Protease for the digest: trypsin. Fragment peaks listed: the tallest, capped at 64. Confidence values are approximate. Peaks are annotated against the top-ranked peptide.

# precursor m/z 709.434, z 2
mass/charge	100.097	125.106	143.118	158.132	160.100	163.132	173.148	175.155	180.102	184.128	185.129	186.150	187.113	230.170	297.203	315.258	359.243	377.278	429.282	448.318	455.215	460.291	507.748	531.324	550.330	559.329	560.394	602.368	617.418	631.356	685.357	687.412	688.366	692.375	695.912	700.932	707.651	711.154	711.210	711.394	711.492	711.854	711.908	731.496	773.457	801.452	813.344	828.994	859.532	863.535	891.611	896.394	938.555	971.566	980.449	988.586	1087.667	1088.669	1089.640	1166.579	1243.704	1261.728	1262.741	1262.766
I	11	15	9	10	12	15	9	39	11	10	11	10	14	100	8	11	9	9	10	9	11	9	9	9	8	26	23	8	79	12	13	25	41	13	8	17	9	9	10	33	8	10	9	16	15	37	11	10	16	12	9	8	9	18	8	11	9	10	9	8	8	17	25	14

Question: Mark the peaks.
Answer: cleaved tag at 230.170; y1-NH3 at 359.243; a3 at 531.324; b3 at 559.329; y3 at 560.394; y4 at 617.418; b4 at 688.366; precursor-NH3++ at 700.932; a5 at 773.457; b5 at 801.452; y6 at 859.532; b7 at 971.566; y7 at 988.586; y8 at 1087.667; y8 isotope at 1088.669

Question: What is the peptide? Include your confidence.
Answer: (+229.16)-TVEELGLAK(+229.16), probability 99%

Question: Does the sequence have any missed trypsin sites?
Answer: None.

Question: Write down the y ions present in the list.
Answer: y3, y4, y6, y7 and y8.